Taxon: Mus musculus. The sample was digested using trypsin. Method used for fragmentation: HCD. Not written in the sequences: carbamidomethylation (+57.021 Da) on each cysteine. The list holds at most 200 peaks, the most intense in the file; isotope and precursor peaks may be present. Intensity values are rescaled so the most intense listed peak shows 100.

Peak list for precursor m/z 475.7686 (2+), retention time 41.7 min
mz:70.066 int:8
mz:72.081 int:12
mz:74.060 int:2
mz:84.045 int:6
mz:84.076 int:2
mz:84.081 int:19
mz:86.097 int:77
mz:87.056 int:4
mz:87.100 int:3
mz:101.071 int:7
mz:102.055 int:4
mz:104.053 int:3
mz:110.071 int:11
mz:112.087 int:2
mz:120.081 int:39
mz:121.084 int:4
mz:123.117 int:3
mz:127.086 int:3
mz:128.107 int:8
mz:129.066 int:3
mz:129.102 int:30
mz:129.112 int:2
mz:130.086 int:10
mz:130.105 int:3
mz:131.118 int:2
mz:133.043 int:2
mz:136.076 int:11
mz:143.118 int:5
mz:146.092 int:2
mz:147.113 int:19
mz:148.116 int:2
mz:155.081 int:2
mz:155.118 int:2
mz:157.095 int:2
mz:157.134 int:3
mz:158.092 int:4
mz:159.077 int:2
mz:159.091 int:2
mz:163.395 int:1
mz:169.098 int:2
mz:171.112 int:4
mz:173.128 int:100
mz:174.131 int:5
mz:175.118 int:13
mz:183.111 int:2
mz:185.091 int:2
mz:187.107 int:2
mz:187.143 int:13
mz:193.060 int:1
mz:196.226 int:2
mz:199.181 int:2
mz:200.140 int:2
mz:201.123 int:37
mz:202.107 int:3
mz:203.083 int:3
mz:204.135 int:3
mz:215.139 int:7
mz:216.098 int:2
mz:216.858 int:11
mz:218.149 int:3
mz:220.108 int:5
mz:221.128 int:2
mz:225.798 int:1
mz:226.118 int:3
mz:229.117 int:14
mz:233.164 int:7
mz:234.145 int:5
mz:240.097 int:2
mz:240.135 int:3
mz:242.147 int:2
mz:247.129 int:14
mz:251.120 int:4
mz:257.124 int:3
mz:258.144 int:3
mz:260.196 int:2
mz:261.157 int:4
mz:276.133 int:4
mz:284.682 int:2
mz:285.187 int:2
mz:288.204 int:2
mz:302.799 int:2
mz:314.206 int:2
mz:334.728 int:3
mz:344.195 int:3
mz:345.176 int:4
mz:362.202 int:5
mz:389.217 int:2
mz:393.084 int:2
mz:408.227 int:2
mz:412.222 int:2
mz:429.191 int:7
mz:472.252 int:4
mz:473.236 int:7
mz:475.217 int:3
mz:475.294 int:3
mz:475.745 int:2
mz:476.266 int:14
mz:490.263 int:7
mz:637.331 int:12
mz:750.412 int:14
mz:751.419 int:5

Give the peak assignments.
147.113 (y1+ +K) | 234.145 (y2+ +S) | 362.202 (y3+ +Q) | 490.263 (y4+ +Q) | 637.331 (y5+ +F) | 750.412 (y6+ +L) | 201.123 (b2+ +SI) | 314.206 (b3+ +L) | 129.102 (y1-H2O+) | 130.086 (y1-NH3+) | 344.195 (y3-H2O+) | 345.176 (y3-NH3+) | 472.252 (y4-H2O+) | 473.236 (y4-NH3+) | 183.111 (b2-H2O+) | 173.128 (a2+) | 216.098 (QS internal) | 233.164 (LF-CO internal) | 257.124 (QQ internal) | 261.157 (LF internal) | 276.133 (FQ internal) | 389.217 (LFQ internal) | 84.045 (immonium Q-NH3) | 84.081 (immonium K-NH3) | 86.097 (immonium L/I) | 101.071 (immonium Q) | 120.081 (immonium F) | 87.100 (immonium L/I M+1) | 121.084 (immonium F M+1) | 130.105 (y1-H2O+ M+1) | 148.116 (y1+ M+1) | 174.131 (a2+ M+1) | 751.419 (y6+ M+1)

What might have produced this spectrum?
SILFQQSK
P(correct): 99%

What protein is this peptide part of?
Tryptophan--tRNA ligase, mitochondrial (Wars2, Q9CYK1), residues 109 to 116.